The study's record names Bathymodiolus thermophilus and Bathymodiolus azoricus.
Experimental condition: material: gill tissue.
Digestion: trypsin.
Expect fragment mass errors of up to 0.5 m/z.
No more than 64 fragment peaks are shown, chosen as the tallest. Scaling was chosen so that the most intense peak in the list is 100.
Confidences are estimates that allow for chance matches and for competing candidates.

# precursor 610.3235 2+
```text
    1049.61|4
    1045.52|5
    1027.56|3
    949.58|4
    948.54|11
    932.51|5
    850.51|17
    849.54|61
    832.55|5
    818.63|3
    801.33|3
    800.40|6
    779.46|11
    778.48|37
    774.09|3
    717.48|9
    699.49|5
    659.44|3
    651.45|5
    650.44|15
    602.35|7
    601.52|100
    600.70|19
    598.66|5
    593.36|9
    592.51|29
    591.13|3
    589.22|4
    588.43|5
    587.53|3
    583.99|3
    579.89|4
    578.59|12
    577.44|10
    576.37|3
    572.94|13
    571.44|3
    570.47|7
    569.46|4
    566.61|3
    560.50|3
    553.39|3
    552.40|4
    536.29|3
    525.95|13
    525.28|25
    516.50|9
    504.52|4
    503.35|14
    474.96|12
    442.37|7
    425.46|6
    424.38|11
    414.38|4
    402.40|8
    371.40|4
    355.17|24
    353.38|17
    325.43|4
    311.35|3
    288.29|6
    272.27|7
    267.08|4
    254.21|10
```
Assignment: GLTVAQM[+15.9949]TNLR, highly likely, 90%
Modifications: oxidation on M7
Monoisotopic mass: 1218.6391 Da
Mass error: -5.4 ppm
Intensity explained: 71%
Backbone bonds with an ion: 8 of 10
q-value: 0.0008
Observed mass: 1218.632 Da
Residues the ladder does not order: G1-L2, L10-R11
Ion assignments: 254.21: b3-H2O, 272.27: b3, 288.29: y2, 353.38: b4-H2O, 371.40: b4, 402.40: y3, 414.38: a5, 424.38: b5-H2O, 442.37: b5, 474.96: y8++, 503.35: y4, 504.52: y4 M+1, 516.50: y9-H2O++, 525.28: y9++, 552.40: b6-H2O, 570.47: b6, 571.44: b6 M+1, 572.94: y10-H2O++, 601.52: parent-H2O++, 650.44: y5, 651.45: y5 M+1, 699.49: b7-H2O, 717.48: b7, 778.48: y6, 779.46: y6 M+1, 800.40: b8-H2O, 801.33: b8-H2O M+1, 818.63: b8, 832.55: y7-NH3, 849.54: y7, 850.51: y7 M+1, 932.51: b9, 948.54: y8, 949.58: y8 M+1, 1027.56: b10-H2O, 1049.61: y9